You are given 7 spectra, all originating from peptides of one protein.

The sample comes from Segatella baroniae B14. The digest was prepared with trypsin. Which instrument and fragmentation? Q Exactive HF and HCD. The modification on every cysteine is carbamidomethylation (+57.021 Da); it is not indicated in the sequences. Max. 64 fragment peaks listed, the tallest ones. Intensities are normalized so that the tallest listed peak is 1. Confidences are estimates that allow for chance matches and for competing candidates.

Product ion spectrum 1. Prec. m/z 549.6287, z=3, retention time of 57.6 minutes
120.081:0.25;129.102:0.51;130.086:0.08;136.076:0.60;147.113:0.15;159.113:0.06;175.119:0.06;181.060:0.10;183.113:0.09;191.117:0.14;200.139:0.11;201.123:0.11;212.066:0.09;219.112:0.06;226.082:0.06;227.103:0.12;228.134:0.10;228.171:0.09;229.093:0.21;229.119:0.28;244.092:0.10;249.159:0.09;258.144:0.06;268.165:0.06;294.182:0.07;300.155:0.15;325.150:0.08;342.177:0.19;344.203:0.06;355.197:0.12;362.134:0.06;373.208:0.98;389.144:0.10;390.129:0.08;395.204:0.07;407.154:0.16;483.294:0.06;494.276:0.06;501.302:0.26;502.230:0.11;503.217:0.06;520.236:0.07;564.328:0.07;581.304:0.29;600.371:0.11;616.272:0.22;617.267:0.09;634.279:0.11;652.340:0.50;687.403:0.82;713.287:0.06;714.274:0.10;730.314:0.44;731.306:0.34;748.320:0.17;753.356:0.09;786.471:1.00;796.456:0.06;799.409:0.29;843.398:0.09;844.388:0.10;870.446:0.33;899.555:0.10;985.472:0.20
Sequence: QDYLNNIVSVKPEK
P(correct): 0.99
Could also be: nothing close
Peak identities:
129.102 → y1-H2O
130.086 → y1-NH3
136.076 → Imm-Y
147.113 → y1
200.139 → LN-CO internal
226.082 → b2-H2O
227.103 → PE internal
228.134 → LN internal
228.171 → VK internal
229.093 → NN internal
244.092 → b2
258.144 → y2-H2O
342.177 → LNN internal
344.203 → y6++
355.197 → y3-H2O
373.208 → y3
389.144 → b3-H2O
390.129 → b3-NH3
407.154 → b3
483.294 → y4-H2O
501.302 → y4
502.230 → b4-H2O
503.217 → b4-NH3
520.236 → b4
564.328 → y10++
600.371 → y5
616.272 → b5-H2O
634.279 → b5
687.403 → y6
730.314 → b6-H2O
748.320 → b6
786.471 → y7
843.398 → b7-H2O
844.388 → b7-NH3
899.555 → y8
Likely co-fragmented peptide: LDAFASVGYR/2 at m/z 549.78, with y1 175.119, b2 229.119, b3 300.155, y3 395.204, y5 581.304, y6 652.340, y7 799.409, y8 870.446, y9 985.472

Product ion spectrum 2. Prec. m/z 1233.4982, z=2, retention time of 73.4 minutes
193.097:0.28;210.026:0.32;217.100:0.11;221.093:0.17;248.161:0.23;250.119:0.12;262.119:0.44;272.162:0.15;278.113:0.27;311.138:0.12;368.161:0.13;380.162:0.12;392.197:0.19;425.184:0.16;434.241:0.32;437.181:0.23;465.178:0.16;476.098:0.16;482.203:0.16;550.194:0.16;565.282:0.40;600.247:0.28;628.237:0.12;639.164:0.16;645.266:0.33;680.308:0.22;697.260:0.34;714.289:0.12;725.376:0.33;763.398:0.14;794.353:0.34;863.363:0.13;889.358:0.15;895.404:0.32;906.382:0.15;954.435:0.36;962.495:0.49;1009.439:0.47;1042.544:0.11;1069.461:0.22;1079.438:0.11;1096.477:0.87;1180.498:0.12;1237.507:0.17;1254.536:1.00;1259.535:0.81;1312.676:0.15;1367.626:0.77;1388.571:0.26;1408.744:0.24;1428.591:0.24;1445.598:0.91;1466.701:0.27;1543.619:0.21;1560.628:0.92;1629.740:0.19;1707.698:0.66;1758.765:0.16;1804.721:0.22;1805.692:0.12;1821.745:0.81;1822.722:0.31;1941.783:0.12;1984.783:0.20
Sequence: GYFNYNFDGEYSNTNDMWTK
P(correct): 0.99
Could also be: nothing close
Peak identities:
193.097 → a2
221.093 → b2
248.161 → y2
250.119 → NY-CO internal
262.119 → FN internal
278.113 → NY internal
311.138 → YF internal
368.161 → b3
425.184 → YFN internal
434.241 → y3
465.178 → b4-NH3
482.203 → b4
565.282 → y4
628.237 → b5-NH3
645.266 → b5
680.308 → y5
794.353 → y6
889.358 → b7-NH3
895.404 → y7
906.382 → b7
1009.439 → y8
1079.438 → y9-NH3
1096.477 → y9
1259.535 → y10
1388.571 → y11
1428.591 → y12-NH3
1445.598 → y12
1543.619 → y13-NH3
1560.628 → y13
1707.698 → y14
1804.721 → y15-NH3
1821.745 → y15
1984.783 → y16

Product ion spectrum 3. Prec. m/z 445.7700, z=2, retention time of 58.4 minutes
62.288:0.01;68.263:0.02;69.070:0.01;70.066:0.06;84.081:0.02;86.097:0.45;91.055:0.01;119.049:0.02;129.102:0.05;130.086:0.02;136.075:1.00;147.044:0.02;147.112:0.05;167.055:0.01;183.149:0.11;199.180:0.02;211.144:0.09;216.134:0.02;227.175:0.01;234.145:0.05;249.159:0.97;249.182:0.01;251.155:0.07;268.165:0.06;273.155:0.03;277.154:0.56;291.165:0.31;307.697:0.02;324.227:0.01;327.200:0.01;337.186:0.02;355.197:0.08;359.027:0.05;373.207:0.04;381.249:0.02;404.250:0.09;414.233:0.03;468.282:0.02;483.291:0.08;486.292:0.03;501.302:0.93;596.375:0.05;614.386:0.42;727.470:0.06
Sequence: YLIPIGSK
P(correct): 0.99
Could also be: nothing close
Peak identities:
70.066 → Imm-P
84.081 → Imm-K-NH3
86.097 → Imm-L/I
129.102 → y1-H2O
130.086 → y1-NH3
136.075 → Imm-Y
147.112 → y1
183.149 → IP-CO internal
199.180 → LI-CO internal
211.144 → IP internal
216.134 → y2-H2O
227.175 → LI internal
234.145 → y2
249.159 → a2
251.155 → y5++
268.165 → PIG internal
273.155 → y3-H2O
277.154 → b2
291.165 → y3
307.697 → y6++
324.227 → LIP internal
355.197 → PIGS internal
381.249 → IPIG internal
404.250 → y4
483.291 → y5-H2O
501.302 → y5
596.375 → y6-H2O
614.386 → y6
727.470 → y7

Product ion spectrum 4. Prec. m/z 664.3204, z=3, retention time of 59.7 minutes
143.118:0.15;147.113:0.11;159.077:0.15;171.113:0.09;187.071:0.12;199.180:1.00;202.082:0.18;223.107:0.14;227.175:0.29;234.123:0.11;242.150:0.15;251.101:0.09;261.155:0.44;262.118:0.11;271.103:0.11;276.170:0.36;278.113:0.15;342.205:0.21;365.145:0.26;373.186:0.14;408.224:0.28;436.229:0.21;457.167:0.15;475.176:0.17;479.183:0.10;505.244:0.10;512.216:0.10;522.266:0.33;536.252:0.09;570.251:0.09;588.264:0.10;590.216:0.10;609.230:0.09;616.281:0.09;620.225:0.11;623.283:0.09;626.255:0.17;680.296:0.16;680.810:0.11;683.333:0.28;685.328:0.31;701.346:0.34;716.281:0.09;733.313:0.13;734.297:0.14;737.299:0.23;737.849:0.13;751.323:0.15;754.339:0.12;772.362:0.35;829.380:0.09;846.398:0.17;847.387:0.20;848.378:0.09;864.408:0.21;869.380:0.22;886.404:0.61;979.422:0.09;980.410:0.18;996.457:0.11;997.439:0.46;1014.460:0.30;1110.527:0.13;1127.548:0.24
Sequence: IIDASNSYLQNSYNFKN
P(correct): 0.99
Could also be: nothing close
Peak identities:
159.077 → AS internal
187.071 → DA internal
199.180 → a2
202.082 → SN internal
223.107 → SY-CO internal
227.175 → b2
234.123 → NF-CO internal
242.150 → LQ internal
251.101 → SY internal
261.155 → y2
262.118 → NF internal
276.170 → FK internal
278.113 → YN internal
342.205 → b3
365.145 → NSY internal
408.224 → y3
505.244 → y4-NH3
512.216 → SYNF internal
522.266 → y4
680.810 → y11-NH3++
683.333 → b7-H2O
685.328 → y5
701.346 → b7
772.362 → y6
846.398 → b8-H2O
847.387 → b8-NH3
864.408 → b8
869.380 → y7-NH3
886.404 → y7
996.457 → y8-H2O
997.439 → y8-NH3
1014.460 → y8
1110.527 → y9-NH3
1127.548 → y9

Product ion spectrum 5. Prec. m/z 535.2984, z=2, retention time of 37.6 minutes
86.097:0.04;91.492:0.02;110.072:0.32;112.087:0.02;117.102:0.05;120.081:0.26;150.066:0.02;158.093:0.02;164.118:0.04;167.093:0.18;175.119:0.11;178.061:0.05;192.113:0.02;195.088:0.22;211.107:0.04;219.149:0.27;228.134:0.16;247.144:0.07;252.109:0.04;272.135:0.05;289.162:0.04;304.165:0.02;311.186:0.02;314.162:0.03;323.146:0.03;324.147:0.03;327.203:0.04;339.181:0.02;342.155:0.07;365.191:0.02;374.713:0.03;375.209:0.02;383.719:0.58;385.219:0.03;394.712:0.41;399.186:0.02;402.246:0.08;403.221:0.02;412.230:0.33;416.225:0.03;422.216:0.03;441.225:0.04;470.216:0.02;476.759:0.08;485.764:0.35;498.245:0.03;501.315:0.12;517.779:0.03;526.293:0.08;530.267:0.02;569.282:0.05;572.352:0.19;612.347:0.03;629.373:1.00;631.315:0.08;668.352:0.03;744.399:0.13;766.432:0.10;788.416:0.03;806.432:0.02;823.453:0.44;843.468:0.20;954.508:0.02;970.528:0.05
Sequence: VFGHGAVINR
P(correct): 0.99
Could also be: nothing close
Peak identities:
86.097 → Imm-L/I
110.072 → Imm-H
112.087 → Imm-R-NH3
120.081 → Imm-F
158.093 → y1-NH3
167.093 → GH-CO internal
175.119 → y1
195.088 → GH internal
219.149 → a2
228.134 → IN internal
247.144 → b2
252.109 → GHG internal
272.135 → y2-NH3
289.162 → y2
304.165 → b3
323.146 → GHGA internal
327.203 → VIN internal
342.155 → FGH internal
365.191 → HGAV internal
375.209 → y7-NH3++
383.719 → y7++
385.219 → y3-NH3
402.246 → y3
412.230 → y8++
441.225 → b4
485.764 → y9++
498.245 → b5
501.315 → y4
526.293 → precursor-H2O++
569.282 → b6
572.352 → y5
612.347 → y6-NH3
629.373 → y6
668.352 → b7
766.432 → y7
806.432 → y8-NH3
823.453 → y8
970.528 → y9

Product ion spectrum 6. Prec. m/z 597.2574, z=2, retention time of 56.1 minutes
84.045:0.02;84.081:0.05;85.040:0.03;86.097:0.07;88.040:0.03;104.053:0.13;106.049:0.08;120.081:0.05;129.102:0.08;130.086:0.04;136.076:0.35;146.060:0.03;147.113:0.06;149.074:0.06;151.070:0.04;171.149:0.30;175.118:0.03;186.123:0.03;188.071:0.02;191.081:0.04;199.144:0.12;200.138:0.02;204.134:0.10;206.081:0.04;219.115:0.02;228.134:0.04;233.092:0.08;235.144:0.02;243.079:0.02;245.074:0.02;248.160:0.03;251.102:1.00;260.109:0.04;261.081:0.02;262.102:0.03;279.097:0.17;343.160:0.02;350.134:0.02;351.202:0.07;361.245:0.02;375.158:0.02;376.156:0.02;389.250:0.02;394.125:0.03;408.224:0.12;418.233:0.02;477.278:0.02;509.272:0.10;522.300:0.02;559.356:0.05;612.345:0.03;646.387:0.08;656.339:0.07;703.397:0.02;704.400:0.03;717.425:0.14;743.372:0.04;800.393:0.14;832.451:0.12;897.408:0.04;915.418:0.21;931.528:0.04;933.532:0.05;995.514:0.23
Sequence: DYDGSFTGFGK
P(correct): 0.99
Could also be: nothing close
Peak identities:
84.081 → Imm-K-NH3
88.040 → a1
120.081 → Imm-F
129.102 → y1-H2O
130.086 → y1-NH3
136.076 → Imm-Y
147.113 → y1
186.123 → y2-H2O
204.134 → y2
251.102 → a2
279.097 → b2
351.202 → y3
394.125 → b3
408.224 → y4
509.272 → y5
656.339 → y6
743.372 → y7
800.393 → y8
897.408 → y9-H2O
915.418 → y9

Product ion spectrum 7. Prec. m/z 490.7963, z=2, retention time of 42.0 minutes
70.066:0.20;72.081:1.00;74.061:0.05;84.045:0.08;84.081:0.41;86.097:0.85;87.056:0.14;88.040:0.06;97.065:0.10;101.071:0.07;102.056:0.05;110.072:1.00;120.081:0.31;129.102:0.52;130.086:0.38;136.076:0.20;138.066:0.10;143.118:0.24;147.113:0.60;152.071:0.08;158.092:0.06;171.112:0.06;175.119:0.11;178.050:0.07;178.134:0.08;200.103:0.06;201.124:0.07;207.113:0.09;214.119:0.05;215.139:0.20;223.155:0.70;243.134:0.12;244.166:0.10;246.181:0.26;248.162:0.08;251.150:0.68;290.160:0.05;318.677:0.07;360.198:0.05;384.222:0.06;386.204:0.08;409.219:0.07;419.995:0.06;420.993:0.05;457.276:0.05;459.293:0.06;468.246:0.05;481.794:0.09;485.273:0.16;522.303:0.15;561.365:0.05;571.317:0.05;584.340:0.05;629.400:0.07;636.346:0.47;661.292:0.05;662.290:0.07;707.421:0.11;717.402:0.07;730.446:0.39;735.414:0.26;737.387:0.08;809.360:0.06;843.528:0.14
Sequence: HLTGINVVK
P(correct): 0.99
Could also be: nothing close
Peak identities:
72.081 → Imm-V
74.061 → Imm-T
84.081 → Imm-K-NH3
86.097 → Imm-L/I
87.056 → Imm-N
110.072 → Imm-H
129.102 → y1-H2O
130.086 → y1-NH3
143.118 → GI-CO internal
147.113 → y1
171.112 → GI internal
214.119 → NV internal
215.139 → LT internal
223.155 → a2
246.181 → y2
251.150 → b2
318.677 → b6++
384.222 → GINV internal
386.204 → TGIN internal
409.219 → b4
459.293 → y4
481.794 → precursor-H2O++
522.303 → b5
629.400 → y6
636.346 → b6
707.421 → a7
717.402 → b7-H2O
730.446 → y7
735.414 → b7
843.528 → y8

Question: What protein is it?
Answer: Putative RagB/SusD domain protein (PBR_0605, D8DZJ9).

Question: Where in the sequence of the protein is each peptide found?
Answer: GYFNYNFDGEYSNTNDMWTK (92-111), HLTGINVVK (442-450), QDYLNNIVSVKPEK (551-564), DYDGSFTGFGK (598-608), VFGHGAVINR (632-641), YLIPIGSK (642-649), IIDASNSYLQNSYNFKN (650-666).

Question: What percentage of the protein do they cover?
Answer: Coverage by residue: 89 of 666 (13%).